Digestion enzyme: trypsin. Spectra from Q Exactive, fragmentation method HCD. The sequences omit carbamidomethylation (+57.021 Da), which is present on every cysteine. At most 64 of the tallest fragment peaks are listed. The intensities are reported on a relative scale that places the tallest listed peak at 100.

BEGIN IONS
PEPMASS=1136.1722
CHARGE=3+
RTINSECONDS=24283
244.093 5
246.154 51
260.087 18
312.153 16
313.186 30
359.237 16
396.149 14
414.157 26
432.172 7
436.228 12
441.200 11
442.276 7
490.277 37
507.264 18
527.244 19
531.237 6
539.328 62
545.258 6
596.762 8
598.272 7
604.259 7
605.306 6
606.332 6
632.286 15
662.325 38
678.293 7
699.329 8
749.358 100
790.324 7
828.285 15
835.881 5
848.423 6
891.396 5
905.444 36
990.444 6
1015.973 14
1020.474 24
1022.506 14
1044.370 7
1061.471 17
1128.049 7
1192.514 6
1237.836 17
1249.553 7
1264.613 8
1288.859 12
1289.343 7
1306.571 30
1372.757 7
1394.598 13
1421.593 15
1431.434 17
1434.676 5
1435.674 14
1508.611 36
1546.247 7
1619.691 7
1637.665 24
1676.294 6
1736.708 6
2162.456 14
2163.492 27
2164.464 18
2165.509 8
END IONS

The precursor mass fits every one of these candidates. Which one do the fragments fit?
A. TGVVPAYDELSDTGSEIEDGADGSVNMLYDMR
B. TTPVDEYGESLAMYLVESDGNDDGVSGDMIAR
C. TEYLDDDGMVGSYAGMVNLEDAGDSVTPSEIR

B

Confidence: very high
Fragment matches: [(246.154, "y2"), (260.087, "internal SDG"), (312.153, "internal PVD"), (359.237, "y3"), (490.277, "y4"), (604.259, "internal PVDEY"), (605.306, "y5"), (662.325, "y6"), (749.358, "y7"), (848.423, "y8"), (905.444, "y9"), (1020.474, "y10"), (1192.514, "b11"), (1249.553, "y12"), (1306.571, "y13"), (1394.598, "b13"), (1421.593, "y14"), (1508.611, "y15"), (1637.665, "y16"), (1736.708, "y17")]